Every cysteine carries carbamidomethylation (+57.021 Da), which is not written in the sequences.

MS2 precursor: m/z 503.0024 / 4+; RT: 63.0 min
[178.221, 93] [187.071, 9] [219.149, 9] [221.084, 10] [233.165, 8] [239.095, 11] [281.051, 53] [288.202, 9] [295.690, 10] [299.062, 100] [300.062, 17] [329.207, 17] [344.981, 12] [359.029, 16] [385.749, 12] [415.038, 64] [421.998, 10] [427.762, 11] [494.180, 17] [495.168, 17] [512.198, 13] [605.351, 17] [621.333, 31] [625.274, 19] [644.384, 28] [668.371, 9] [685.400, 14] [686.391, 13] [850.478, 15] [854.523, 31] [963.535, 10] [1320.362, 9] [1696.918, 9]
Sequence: QHMDITGEENPLNK[GG]LR 0.90
Mods: a diglycine remnant of ubiquitin on K14
Precursor mass error: +0.4 ppm
Matched intensity: 20%
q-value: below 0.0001
Protein match: Aminopeptidase B (RNPEP, Q9H4A4)
Position in protein: 381-396
Taxon: Homo sapiens
Measured neutral mass: 2007.980 Da
Peak assignments:
- 854.523: y6
- 644.384: y4
- 625.274: b5
- 494.180: b4-18
- 495.168: b4-17
- 512.198: b4
- 427.762: y6(2+)
- 288.202: y2

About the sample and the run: Species sampled: Homo sapiens. Sample conditions: strain: HEK293T; material: cells; extract: K-ε-GG ubiquitin remnant peptide enrichment. Proteins were digested with trypsin. Setup: Orbitrap Fusion Lumos, HCD.